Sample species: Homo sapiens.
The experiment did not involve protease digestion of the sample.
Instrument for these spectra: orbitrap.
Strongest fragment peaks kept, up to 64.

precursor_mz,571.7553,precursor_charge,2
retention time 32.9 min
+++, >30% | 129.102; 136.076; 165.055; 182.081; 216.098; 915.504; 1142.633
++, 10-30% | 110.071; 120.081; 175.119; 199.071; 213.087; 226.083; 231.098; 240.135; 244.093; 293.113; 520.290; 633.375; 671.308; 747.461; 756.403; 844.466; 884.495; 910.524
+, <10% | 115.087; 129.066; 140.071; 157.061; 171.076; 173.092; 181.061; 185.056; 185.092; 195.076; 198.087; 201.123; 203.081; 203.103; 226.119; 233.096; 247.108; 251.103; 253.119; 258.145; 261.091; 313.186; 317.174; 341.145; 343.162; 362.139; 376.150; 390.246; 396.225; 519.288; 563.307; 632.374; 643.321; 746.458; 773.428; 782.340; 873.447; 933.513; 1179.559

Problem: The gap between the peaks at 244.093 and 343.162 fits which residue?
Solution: A gap of 99.069 fits valine (V), residue mass 99.068.

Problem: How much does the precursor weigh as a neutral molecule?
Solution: With 1.00728 as the proton mass, (m/z − 1.00728) × 2 = 1141.496 Da.

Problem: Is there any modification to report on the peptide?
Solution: No, none to report.

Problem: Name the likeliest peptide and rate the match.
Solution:
1) NEVEKTMEY [firm, 99%]

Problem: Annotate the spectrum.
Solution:
m/z 136.076: immonium Y
m/z 182.081: y1
m/z 216.098: a2
m/z 226.083: b2-H2O
m/z 244.093: b2
m/z 293.113: y2-H2O
m/z 343.162: b3
m/z 362.139: int(TME)
m/z 671.308: y5
m/z 782.340: y6-H2O

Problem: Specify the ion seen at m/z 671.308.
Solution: m/z 671.308 represents y5, namely the last 5 residues (KTMEY), charge 1+.